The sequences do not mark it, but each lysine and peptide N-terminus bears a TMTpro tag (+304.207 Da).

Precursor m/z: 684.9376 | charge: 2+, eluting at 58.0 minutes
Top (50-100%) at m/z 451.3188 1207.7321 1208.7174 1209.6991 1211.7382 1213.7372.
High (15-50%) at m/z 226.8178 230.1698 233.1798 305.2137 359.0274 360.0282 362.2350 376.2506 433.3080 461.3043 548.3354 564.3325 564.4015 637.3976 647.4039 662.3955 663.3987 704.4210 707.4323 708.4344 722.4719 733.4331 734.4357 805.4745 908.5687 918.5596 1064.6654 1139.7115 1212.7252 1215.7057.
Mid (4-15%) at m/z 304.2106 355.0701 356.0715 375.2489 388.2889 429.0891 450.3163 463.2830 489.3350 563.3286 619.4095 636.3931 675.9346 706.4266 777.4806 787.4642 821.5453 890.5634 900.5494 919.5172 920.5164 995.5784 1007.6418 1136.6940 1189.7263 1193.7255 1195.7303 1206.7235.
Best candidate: GVSVGTLK (near certain)
PTMs: only the fixed ones; Theoretical neutral mass: 1367.8633 Da; Precursor error: -2.0 ppm; Explained intensity: 33%; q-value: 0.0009; From protein: AsmA-like C-terminal domain-containing protein (Bd2199, Q6ML23); Location: 174-181; Protein's organism: Bdellovibrio bacteriovorus; Neutral mass: 1367.861 Da
Fragment annotation: 451.32 y1, 722.47 y4, 908.57 y6, 647.40 b4, 305.21 intact tag, 805.47 b6, 461.30 b2, 548.34 b3, 362.24 b1, 918.56 b7, 564.40 y2, 433.31 a2, 704.42 b5, 821.55 y5, 675.93 precursor-H2O^2+, 619.41 a4, 890.56 y6-H2O, 900.55 b7-H2O, 777.48 a6, 1007.64 y7, 787.46 b6-H2O
Probable co-eluting peptide: ASTVAWK, charge 2, m/z 685.92; its peaks: 463.28 b2, 564.33 b3, 637.40 y2, 663.40 b4, 708.43 y3, 734.44 b5, 920.52 b6, 995.58 y6

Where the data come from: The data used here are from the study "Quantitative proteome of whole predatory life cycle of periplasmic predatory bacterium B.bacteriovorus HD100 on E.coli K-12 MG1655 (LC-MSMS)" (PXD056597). The sample was obtained from Bdellovibrio bacteriovorus HD100. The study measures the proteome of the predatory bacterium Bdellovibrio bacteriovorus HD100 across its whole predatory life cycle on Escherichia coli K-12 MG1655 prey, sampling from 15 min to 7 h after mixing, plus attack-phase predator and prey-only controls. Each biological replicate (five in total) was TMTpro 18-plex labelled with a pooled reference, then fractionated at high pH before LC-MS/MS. Sample details: strain: HD100 and K-12 MG1655; material: cell pellet; genotype: wild type; medium: Ca/HEPES buffer. The protease here was trypsin. Spectra from Orbitrap Fusion Lumos.